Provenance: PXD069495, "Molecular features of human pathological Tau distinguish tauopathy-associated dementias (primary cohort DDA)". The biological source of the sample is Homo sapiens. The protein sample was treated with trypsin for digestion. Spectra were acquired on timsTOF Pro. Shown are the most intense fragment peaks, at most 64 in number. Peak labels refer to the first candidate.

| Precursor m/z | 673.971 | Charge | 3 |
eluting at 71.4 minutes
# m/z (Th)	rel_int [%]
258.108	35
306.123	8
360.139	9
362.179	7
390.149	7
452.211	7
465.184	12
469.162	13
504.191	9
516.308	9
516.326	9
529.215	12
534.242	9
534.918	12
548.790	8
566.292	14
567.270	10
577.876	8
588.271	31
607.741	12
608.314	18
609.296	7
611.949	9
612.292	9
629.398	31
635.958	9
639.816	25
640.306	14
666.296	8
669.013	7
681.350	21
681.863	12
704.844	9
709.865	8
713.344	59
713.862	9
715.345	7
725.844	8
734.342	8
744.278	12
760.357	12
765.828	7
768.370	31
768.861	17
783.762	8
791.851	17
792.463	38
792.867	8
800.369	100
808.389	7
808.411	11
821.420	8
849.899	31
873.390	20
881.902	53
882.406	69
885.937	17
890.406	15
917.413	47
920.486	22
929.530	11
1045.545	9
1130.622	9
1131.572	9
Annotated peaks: [(258.108, "b3"), (516.308, "y4"), (566.292, "y9++"), (588.271, "y13+++"), (611.949, "y14+++"), (629.398, "y5"), (639.816, "y10++"), (681.350, "y11-CH4SO++"), (704.844, "y11-NH3++"), (713.344, "y11++"), (768.370, "y12-CH4SO++"), (791.851, "y12-NH3++"), (792.463, "y6"), (800.369, "y12++"), (849.899, "y13-CH4SO++"), (873.390, "y13-NH3++"), (881.902, "y13++"), (882.406, "y13++ iso1"), (917.413, "y14++"), (929.530, "y7"), (1131.572, "y9")]
Assignment: DAAYC(+71.04)FM(+15.99)SDHYLEVLR (confidence 99%)
PTMs: propionamide on C5 and oxidation on M7 | Molecular formula: C89H130N22O28S2 | Calculated monoisotopic mass: 2018.8866 Da | Protein: Kelch repeat and BTB domain-containing protein 11 (KBTBD11, O94819) | Position in protein: 253-268 | Organism: Homo sapiens | Neutral mass: 2018.891 Da | Order not fixed by the main ion series: D1-A2, S8-D9, E13-R16